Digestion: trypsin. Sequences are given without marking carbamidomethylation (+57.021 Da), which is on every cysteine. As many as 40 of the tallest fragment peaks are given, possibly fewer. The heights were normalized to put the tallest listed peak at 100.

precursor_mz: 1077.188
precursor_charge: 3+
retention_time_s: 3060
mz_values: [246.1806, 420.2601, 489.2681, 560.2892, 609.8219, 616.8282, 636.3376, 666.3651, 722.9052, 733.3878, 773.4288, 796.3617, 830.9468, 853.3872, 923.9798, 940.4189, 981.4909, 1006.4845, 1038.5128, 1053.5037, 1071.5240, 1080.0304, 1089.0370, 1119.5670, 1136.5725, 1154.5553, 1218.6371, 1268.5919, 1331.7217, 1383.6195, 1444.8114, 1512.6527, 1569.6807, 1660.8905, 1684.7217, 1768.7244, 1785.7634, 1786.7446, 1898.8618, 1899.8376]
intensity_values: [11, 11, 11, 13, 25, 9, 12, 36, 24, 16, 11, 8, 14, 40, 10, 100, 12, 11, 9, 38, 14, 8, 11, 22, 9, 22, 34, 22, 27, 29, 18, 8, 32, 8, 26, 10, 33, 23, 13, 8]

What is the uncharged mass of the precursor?
Subtract 1.00728 from the m/z and multiply the result by 3: 3228.542 Da.

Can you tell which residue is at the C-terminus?
It is lysine (K).

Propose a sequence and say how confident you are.
KKYPTDGSEIVLLTDGEDNTISGCFNEVK
Chance of being right: 0.99
Could also be: n/a

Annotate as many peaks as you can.
940.4189,y8
853.3872,y7
1053.5037,y9
666.3651,b12 2+
1218.6371,b11
1785.7634,y16
1569.6807,y14
1383.6195,y12
1331.7217,b12
1684.7217,y15
609.8219,b11 2+
722.9052,b13 2+
1154.5553,y10
1119.5670,b10
1268.5919,y11
1444.8114,b13
733.3878,b6
830.9468,b15 2+
1071.5240,prec-NH3 3+
1898.8618,y17
560.2892,b10 2+
636.3376,y5
981.4909,b18 2+
246.1806,y2
1006.4845,b9
489.2681,y4
420.2601,b3
1089.0370,b20 2+
773.4288,b14 2+
1768.7244,y16-NH3
923.9798,b17 2+
1136.5725,b21-H2O 2+
1038.5128,b19 2+
796.3617,y6
1512.6527,y13
1080.0304,b20-H2O 2+
1660.8905,b15

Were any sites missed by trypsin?
The missed-cleavage count is 2, with no cut after K1 and K2.